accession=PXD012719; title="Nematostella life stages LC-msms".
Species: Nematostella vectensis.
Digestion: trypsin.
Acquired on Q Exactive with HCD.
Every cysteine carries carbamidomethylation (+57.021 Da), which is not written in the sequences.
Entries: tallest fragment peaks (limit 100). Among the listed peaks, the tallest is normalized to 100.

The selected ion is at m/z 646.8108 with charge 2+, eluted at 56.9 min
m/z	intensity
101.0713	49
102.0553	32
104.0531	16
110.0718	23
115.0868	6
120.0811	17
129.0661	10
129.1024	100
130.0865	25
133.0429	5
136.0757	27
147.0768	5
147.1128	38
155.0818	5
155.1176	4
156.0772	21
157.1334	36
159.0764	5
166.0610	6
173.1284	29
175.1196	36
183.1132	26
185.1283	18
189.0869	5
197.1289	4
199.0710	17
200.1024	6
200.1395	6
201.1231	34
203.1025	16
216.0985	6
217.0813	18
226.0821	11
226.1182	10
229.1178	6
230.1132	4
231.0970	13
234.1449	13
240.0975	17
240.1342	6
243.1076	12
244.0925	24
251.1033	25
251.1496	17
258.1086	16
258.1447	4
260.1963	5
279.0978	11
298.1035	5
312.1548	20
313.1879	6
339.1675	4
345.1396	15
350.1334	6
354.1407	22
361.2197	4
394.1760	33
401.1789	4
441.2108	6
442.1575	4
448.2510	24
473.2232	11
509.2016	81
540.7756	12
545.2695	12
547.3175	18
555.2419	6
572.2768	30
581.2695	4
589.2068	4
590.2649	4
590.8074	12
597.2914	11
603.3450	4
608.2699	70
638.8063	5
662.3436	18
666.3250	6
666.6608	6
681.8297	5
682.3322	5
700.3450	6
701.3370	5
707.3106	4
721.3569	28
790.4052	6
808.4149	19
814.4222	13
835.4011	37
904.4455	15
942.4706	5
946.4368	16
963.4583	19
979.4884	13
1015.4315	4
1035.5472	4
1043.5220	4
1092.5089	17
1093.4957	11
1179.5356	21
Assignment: LSEQNLVDCSK
Conf.: 99%
Modified residues: only the fixed ones
Theoretical neutral mass: 1291.6078 Da
Precursor error: -0.6 ppm
Matched intensity: 48%
Cleavages seen: 10 of 10
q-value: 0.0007
Protein: Cathepsin L (NEMVEDRAFT_v1g180651, A7RPY5)
Protein positions: 156-166
Identified fragments:
129.1024 → y1-H2O
509.2016 → y4
608.2699 → y5
101.0713 → Imm-Q
147.1128 → y1
835.4011 → y7
201.1231 → b2
394.1760 → y3
102.0553 → Imm-E
572.2768 → b5
173.1284 → a2
721.3569 → y6
183.1132 → b2-H2O
130.0865 → y1-NH3
1179.5356 → y10
312.1548 → b3-H2O
963.4583 → y8
1092.5089 → y9
946.4368 → y8-NH3
345.1396 → int SEQ
234.1449 → y2
473.2232 → y8-H2O++
555.2419 → b5-NH3
133.0429 → Imm-C(cam)
590.2649 → y10++
581.2695 → y10-H2O++